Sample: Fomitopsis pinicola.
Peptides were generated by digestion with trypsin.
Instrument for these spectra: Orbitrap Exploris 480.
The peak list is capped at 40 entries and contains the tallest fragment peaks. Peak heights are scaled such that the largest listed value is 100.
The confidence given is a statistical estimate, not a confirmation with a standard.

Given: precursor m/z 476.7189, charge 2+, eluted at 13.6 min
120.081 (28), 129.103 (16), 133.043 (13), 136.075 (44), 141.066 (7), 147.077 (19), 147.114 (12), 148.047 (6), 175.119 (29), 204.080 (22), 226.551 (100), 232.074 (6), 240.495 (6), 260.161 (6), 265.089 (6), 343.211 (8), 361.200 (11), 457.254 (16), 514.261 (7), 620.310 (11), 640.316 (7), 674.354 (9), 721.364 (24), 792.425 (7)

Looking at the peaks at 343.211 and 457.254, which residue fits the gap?
Peak-to-peak difference 114.043; matches asparagine (N), residue mass 114.043.

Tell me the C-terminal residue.
Arginine, symbol R.

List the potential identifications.
C(cam)ATYNPAR
P(correct): 99%

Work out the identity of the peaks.
133.043 -> a1+ | 136.075 -> Y immonium | 175.119 -> y1+ | 204.080 -> a2+ | 232.074 -> b2+ | 343.211 -> y3+ | 457.254 -> y4+ | 620.310 -> y5+ | 721.364 -> y6+

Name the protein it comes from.
Amidohydrolase-related domain-containing protein (FOMPIDRAFT_88546, S8FDT7, Fomitopsis schrenkii), residues 451 to 458.

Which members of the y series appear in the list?
y1, y3, y4, y5 and y6.

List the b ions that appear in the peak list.
b2.

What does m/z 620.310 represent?
The ion observed at m/z 620.310 is y5+. It represents the last 5 residues (YNPAR), charge 1+.